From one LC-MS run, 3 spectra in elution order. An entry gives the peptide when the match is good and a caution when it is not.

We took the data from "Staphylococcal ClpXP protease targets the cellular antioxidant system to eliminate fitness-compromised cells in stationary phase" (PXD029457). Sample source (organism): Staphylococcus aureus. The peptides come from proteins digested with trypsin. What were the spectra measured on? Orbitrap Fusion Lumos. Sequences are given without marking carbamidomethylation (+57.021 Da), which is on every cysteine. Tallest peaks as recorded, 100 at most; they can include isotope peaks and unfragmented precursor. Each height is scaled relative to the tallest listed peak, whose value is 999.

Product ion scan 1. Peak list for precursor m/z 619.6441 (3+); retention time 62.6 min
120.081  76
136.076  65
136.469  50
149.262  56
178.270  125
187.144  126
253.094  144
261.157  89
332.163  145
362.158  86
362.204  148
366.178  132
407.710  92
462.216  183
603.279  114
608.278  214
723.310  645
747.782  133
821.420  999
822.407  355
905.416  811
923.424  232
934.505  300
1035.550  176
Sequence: DHLNQDVTIGAW[+31.9898]LTNK
Confidence: 85%
Not ruled out: n/a
Mods: dioxidation on W12; Precursor error: +2.2 ppm; Bond coverage: 9 of 15; Taxon: Staphylococcus aureus; Measured neutral mass: 1855.910 Da
Peak annotations:
| m/z | ion |
|---|---|
| 253.094 | b2 |
| 261.157 | y2 |
| 332.163 | int(W[+31.9898]L) |
| 362.158 | b6(2+) |
| 362.204 | y3 |
| 366.178 | b3 |
| 462.216 | b8(2+) |
| 608.278 | b5 |
| 723.310 | b6 |
| 821.420 | y7 |
| 905.416 | b8-H2O |
| 923.424 | b8 |
| 934.505 | y8 |
| 1035.550 | y9 |

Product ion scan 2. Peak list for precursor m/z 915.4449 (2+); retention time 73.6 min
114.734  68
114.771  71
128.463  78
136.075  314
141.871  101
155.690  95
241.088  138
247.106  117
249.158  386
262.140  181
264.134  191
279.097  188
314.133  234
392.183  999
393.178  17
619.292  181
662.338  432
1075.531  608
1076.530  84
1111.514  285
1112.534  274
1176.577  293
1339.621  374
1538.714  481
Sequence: LYDVYTGIQN[+0.9840]GTLEDK
Confidence: 90%
Not ruled out: n/a
Mods: deamidation on N10; Precursor error: +1.2 ppm; Bond coverage: 5 of 15; Taxon: Staphylococcus aureus; Measured neutral mass: 1828.875 Da
Peak annotations:
| m/z | ion |
|---|---|
| 136.075 | immonium Y |
| 249.158 | a2 |
| 262.140 | y2 |
| 279.097 | int(YD) |
| 392.183 | b3 |
| 662.338 | y6 |
| 1075.531 | y10 |
| 1076.530 | y10+i |
| 1176.577 | y11 |

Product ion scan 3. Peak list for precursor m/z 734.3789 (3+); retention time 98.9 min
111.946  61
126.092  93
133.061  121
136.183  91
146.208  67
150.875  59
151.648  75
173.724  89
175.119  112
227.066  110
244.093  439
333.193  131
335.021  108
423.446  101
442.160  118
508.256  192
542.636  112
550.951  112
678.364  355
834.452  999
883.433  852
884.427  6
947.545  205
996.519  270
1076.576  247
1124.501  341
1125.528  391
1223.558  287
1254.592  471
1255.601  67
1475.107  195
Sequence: RPNTDELGLEELGVK[+42.0106]FADR
Confidence: 40%
Not ruled out: n/a
Measured neutral mass: 2200.115 Da
Peak annotations:
| m/z | ion |
|---|---|
| 126.092 | immonium K(ac)-NH3 |
| 175.119 | y1 |
| 508.256 | y4 |
| 678.364 | y5 |
| 834.452 | y7 |
| 883.433 | b8 |
| 947.545 | y8 |
| 996.519 | b9 |
| 1076.576 | y9 |
| 1254.592 | b11 |
| 1255.601 | b11+i |